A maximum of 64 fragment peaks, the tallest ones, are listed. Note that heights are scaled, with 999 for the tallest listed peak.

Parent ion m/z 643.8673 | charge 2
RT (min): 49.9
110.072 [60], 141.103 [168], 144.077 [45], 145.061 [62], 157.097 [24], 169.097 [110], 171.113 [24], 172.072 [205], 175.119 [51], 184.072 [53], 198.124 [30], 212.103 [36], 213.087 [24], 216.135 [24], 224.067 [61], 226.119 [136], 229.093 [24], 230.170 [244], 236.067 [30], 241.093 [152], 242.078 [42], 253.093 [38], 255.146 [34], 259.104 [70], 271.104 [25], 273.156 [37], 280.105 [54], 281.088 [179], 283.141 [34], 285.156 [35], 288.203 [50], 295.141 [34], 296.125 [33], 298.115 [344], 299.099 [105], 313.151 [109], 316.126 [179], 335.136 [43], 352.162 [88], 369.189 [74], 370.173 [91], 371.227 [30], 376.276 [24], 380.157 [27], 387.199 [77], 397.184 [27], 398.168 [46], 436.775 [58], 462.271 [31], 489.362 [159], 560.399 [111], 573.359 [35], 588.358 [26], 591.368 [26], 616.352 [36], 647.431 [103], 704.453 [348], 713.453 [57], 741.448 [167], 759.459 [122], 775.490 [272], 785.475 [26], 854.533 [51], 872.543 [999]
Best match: NGSGVPAGSAK(tmt)L (0.99)
PTMs: a TMT 6/10/11-plex tag on K11
Formula: C52[13C]4H96N15[15N]O18
Theoretical neutral mass: 1285.7193 Da
Matched intensity: 71%
Backbone bonds with an ion: 9 of 11
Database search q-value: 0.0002
Protein: Isochorismatase domain-containing protein 1 (Dmel\CG3663, Q9W127)
Protein's organism: Drosophila melanogaster
Neutral mass: 1285.720 Da
Ion assignments: y7 872.543, y5 704.453, b4-H2O 298.115, y6 775.490, cleaved tag 230.170, b2 172.072, b4 316.126, internal-PA-CO 141.103, internal-PAGSAK(tmt) 741.448, y2 489.362, b3-H2O 241.093, internal-PAG 226.119, y3 560.399, internal-PA 169.097, internal-PAGS 313.151, b4-NH3 299.099, y4 647.431, b3 259.104, internal-GS 145.061, y7++ 436.775, y7-H2O 854.533, b5-NH3 398.168, a2 144.077, b3-NH3 242.078, internal-GSAK(tmt) 573.359, b5-H2O 397.184, internal-GV 157.097

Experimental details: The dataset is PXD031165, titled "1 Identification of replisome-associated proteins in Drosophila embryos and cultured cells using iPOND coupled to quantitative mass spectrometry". The sample is from Drosophila melanogaster. The sample: extract: iPOND streptavidin pull-down of EdU-labelled nascent chromatin; multiplexed conditions: EdU pulse and thymidine chase replicates. Enzyme: trypsin. Fragmentation by HCD.